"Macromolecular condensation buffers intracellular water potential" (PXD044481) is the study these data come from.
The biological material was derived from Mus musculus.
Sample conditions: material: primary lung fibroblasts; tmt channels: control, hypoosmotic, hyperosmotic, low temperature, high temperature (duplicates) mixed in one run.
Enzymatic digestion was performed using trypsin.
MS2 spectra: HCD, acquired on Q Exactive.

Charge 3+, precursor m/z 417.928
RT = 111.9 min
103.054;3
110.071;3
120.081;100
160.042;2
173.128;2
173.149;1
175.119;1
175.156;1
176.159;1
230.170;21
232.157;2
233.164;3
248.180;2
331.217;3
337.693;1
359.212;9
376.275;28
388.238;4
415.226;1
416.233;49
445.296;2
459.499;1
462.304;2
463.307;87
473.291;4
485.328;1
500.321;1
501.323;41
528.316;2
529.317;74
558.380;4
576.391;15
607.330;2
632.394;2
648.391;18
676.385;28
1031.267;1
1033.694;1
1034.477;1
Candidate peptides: {"[TMT6plex]-EGLFLSK[TMT6plex]": "50%", "[TMT6plex]-EGIFISK[TMT6plex]": "50%"}
I/L variants: identical fragment masses.
Annotated peaks for the first candidate: Imm-F at 120.081; intact tag at 230.170; y2++ at 232.157; a1 at 331.217; b1 at 359.212; y1 at 376.275; a2 at 388.238; b2 at 416.233; y2-H2O at 445.296; y2 at 463.307; a3 at 501.323; b3 at 529.317; y3-H2O at 558.380; y3 at 576.391; a4 at 648.391; b4 at 676.385